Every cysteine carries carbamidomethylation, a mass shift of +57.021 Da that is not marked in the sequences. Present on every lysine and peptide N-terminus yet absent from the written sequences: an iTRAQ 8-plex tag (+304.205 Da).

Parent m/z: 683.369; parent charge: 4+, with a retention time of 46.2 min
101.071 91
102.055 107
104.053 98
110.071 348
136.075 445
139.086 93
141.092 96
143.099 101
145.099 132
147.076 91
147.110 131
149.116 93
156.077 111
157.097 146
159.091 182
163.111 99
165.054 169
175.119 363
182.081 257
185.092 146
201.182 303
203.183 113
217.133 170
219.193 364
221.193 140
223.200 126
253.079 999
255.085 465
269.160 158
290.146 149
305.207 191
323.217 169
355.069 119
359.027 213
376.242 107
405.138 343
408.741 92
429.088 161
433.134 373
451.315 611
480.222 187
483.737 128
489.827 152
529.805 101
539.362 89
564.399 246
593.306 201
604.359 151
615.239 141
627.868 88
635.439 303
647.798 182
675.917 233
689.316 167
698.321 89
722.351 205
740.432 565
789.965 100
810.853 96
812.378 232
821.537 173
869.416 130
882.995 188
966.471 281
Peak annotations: 175.119 y1 | 480.222 y4 | 593.306 y5 | 722.351 y6 | 869.416 y7 | 966.471 y8 | 483.737 y8^2 | 489.827 b3^2 | 539.362 b4^2 | 675.917 b7^2 | 740.432 b8^2 | 789.965 b9^2 | 882.995 b11^2 | 101.071 immonium Q | 102.055 immonium E | 104.053 immonium M
Best match: KLQVSGEEVADPFEISSMR 0.99
Chemical formula: C105[13C]14H196N30[15N]2O38S
Matched intensity: 24%
Bond coverage: 11 of 18
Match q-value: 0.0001
Protein match: Putative aminopeptidase W07G4.4 (C7M84_016655, A0A3R7M2D5)
Species: Penaeus vannamei
Cleavage: one end was not made by the enzyme
Order not fixed by the main ion series: K1-Q3, S5-E7, A10-D11, S16-M18

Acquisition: The sample was sourced from Penaeus vannamei. The sample: material: hepatopancreas; treatment: white spot syndrome virus infection; time: 12 h post infection. Proteolysis: trypsin. Spectra from Q Exactive HF.